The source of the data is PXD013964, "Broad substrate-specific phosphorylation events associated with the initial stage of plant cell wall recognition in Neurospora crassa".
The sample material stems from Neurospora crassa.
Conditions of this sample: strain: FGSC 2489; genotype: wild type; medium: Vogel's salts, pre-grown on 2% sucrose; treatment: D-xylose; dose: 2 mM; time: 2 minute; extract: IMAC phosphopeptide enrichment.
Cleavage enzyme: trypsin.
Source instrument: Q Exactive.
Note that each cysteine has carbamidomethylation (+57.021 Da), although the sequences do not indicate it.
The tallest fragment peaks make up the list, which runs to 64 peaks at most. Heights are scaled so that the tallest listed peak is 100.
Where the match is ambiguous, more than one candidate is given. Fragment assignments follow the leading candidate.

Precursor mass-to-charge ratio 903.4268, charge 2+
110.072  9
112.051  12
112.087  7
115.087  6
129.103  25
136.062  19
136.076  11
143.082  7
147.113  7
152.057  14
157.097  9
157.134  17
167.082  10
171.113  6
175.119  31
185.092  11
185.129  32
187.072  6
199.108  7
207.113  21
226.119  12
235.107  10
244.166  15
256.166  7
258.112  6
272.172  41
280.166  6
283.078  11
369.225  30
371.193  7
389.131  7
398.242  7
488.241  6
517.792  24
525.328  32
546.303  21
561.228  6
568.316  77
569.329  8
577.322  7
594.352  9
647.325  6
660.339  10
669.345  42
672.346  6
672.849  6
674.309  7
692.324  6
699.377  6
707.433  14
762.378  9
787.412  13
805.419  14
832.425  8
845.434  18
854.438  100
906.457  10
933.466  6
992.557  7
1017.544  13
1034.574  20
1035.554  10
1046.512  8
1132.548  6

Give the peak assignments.
immonium R-NH3 = 112.087; internal-AA-CO = 115.087; internal-AA = 143.082; a2 = 157.134; internal-TP-CO = 171.113; y1 = 175.119; b2 = 185.129; internal-AD = 187.072; internal-TP = 199.108; b3 = 256.166; y2 = 272.172; b4 = 371.193; internal-ADSD = 389.131; y9-H3PO4 2+ = 517.792; y4 = 525.328; y10-H3PO4 2+ = 568.316; y5-H3PO4 = 594.352; y12-H3PO4 2+ = 669.345; y5 = 692.324; y6-H3PO4 = 707.433; y14-H3PO4 2+ = 762.378; p-H3PO4 2+ = 854.438; y9-H3PO4 = 1034.574; y9 = 1132.548

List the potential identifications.
LAADSDTPTELS(+79.97)PRPR
Match confidence: 99%

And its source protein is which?
Rho GTPase activator Rga (NCU07688, V5INV2), residues 171 to 186.

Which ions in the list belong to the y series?
y1, y2, y4, y5 and y9.